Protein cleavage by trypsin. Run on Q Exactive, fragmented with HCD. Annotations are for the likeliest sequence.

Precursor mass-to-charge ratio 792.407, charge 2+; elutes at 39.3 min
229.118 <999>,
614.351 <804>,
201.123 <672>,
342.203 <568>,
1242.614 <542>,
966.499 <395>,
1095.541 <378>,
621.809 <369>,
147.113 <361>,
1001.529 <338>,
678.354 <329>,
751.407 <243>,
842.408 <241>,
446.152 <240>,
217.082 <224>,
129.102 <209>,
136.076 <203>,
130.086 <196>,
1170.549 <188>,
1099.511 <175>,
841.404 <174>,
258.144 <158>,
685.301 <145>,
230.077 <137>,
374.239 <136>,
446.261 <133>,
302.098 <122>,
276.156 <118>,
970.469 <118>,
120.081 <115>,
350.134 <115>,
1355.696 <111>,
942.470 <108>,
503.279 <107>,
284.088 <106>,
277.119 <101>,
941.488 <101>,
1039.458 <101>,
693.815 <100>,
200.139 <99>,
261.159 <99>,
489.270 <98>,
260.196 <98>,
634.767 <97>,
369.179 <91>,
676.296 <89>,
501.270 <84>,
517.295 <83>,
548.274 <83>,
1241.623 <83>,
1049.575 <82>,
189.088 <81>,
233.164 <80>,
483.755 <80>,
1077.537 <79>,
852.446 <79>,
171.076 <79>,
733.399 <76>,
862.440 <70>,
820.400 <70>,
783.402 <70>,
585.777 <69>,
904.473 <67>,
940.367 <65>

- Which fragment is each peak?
  147.113: y1, 276.156: y2, 446.261: y4, 517.295: y5, 614.351: y6, 751.407: y7, 966.499: y9, 483.755: y9^2, 1095.541: y10, 548.274: y10^2, 1242.614: y11, 621.809: y11^2, 1355.696: y12, 678.354: y12^2, 229.118: b2, 342.203: b3, 489.270: b4, 970.469: b8, 129.102: y1-18, 130.086: y1-17, 258.144: y2-18, 733.399: y7-18, 862.440: y8-17, 1077.537: y10-18, 201.123: a2, 942.470: a8, 783.402: parent-18^2, 189.088: ES-28 internal, 217.082: ES internal, 233.164: LF-28 internal, 261.159: LF internal, 277.119: FE internal, 120.081: F immonium

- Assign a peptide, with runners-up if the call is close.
  DLLFESQHPAGLEK
Assignment confidence: confident, 99%